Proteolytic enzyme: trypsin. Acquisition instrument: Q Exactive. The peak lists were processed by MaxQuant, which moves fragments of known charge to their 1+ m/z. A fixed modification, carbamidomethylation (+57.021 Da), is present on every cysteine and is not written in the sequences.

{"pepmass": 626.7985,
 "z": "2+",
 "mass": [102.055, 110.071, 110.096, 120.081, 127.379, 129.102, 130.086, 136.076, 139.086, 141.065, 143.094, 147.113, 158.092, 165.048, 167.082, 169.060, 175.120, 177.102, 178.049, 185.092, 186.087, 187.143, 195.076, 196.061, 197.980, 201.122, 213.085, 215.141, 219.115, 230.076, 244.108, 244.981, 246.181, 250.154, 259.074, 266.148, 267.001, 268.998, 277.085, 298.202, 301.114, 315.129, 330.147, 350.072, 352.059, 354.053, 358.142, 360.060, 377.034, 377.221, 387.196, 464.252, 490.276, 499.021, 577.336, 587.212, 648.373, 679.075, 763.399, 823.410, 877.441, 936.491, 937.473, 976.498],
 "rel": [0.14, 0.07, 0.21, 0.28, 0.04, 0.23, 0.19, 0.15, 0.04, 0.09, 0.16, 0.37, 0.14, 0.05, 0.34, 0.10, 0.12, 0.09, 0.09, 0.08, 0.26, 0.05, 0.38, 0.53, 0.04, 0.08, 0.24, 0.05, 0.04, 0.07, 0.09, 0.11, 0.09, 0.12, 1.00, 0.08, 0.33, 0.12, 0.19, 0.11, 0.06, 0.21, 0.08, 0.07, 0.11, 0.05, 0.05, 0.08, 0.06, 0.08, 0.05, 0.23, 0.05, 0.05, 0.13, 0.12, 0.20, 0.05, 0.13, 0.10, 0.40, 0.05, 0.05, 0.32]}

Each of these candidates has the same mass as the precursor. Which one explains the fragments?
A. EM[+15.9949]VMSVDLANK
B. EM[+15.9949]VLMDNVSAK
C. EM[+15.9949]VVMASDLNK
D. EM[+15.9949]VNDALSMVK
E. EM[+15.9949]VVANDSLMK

Answer D: EM[+15.9949]VNDALSMVK. Matched b and y ions per candidate: 4 for A, 4 for B, 4 for C, 9 for D and 4 for E.

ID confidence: 0.99
Fragment assignments:
- 259.074: b2-H2O
- 877.441: y8
- 147.113: y1
- 213.085: b2-CH4SO
- 129.102: y1-H2O
- 464.252: y4
- 648.373: y6
- 130.086: y1-NH3
- 277.085: b2
- 102.055: a1
- 577.336: y5
- 763.399: y7
- 587.212: b5-H2O
- 246.181: y2
- 377.221: y3
- 301.114: int. NDA
- 358.142: b3-H2O